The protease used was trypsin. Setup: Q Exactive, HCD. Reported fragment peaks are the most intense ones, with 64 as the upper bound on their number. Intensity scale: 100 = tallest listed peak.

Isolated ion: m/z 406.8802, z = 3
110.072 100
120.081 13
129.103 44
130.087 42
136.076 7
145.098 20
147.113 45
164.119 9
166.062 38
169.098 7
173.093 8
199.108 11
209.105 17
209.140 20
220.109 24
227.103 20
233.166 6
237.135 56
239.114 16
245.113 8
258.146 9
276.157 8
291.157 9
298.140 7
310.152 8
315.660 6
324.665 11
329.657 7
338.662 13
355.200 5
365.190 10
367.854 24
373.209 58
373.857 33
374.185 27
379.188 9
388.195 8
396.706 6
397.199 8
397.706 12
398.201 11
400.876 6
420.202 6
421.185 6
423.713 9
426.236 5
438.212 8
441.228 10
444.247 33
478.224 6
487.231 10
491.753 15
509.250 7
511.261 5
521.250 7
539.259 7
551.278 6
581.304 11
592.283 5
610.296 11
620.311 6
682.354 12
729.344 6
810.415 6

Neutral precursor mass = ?
Subtract 1.00728 from the m/z and multiply the result by 3: 1217.619 Da.

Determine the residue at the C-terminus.
Lysine, symbol K.

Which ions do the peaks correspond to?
{"147.113": "y1 +K", "276.157": "y2 +E", "373.209": "y3 +P", "444.247": "y4 +A", "581.304": "y5 +H", "291.157": "y5++", "682.354": "y6 +T", "810.415": "y7 +Q", "441.228": "y8++ +A", "491.753": "y9++ +T", "373.857": "y10+++ +H", "237.135": "b2 +VH", "388.195": "b7++", "423.713": "b8++ +A", "129.103": "y1-H2O", "130.087": "y1-NH3", "258.146": "y2-H2O", "355.200": "y3-H2O", "426.236": "y4-H2O", "396.706": "y7-H2O++", "397.199": "y7-NH3++", "551.278": "y10-H2O++", "620.311": "b6-H2O", "379.188": "b7-H2O++", "209.140": "a2", "400.876": "p-H2O+++", "145.098": "int. TA-CO", "169.098": "int. AP", "173.093": "int. TA", "199.108": "int. PE-CO", "209.105": "int. HA", "227.103": "int. PE", "239.114": "int. HT", "298.140": "int. APE", "310.152": "int. HTA", "438.212": "int. HTAQ", "110.072": "Imm-H"}

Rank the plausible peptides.
VHTAQTHAPEK
Match probability: 0.99